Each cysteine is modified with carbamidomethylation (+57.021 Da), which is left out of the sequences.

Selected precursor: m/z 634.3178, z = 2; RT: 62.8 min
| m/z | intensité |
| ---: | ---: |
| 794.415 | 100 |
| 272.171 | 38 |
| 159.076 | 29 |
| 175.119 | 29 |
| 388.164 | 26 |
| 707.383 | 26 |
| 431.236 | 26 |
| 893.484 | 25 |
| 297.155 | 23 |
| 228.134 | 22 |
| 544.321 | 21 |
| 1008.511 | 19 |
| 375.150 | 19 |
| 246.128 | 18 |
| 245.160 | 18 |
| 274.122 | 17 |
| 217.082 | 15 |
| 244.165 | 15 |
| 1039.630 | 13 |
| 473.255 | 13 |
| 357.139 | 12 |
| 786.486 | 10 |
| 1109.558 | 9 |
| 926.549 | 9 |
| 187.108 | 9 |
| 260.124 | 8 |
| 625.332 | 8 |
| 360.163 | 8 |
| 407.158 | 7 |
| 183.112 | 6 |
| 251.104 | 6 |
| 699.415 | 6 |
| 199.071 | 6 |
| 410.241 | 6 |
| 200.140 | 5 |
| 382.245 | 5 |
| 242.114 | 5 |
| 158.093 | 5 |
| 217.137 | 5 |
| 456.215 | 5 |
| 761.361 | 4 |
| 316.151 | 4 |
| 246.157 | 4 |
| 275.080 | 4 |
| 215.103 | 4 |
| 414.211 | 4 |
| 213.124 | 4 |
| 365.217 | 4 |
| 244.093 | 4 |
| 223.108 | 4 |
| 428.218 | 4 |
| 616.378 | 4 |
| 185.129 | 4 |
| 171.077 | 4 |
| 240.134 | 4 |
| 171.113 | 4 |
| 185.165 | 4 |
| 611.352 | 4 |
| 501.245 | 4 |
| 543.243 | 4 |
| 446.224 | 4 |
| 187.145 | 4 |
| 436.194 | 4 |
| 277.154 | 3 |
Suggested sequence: SATDVSYIANAR [99%]
PTMs: none
Explained intensity: 54%
Backbone bonds with an ion: 9 of 11
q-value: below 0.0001
Source protein: Bifunctional protein PutA (putA, Q5LP42)
Residues whose order the peaks leave open: S1-A2, A9-N10
Fragment matches: {"y1": 175.119, "y2": 246.157, "y4": 431.236, "y5": 544.321, "y6": 707.383, "y7": 794.415, "y8": 893.484, "y9": 1008.511, "y10": 1109.558, "b2": 159.076, "b3": 260.124, "b4": 375.150, "y1-NH3": 158.093, "y4-NH3": 414.211, "b3-H2O": 242.114, "b4-H2O": 357.139, "b6-H2O": 543.243, "int IA": 185.129, "int VS": 187.108, "int TD-H2O": 199.071, "int DV": 215.103, "int TD": 217.082, "int SY-CO": 223.108, "int SY": 251.104, "int YI": 277.154, "int TDV": 316.151}

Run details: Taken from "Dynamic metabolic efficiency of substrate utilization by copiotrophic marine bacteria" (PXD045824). The study's record names Alteromonas macleodii and Ruegeria pomeroyi DSS-3. Recorded for this sample: strain: DSS-3; material: cells; medium: acetate. For digestion, trypsin was used. The data come from Orbitrap Fusion.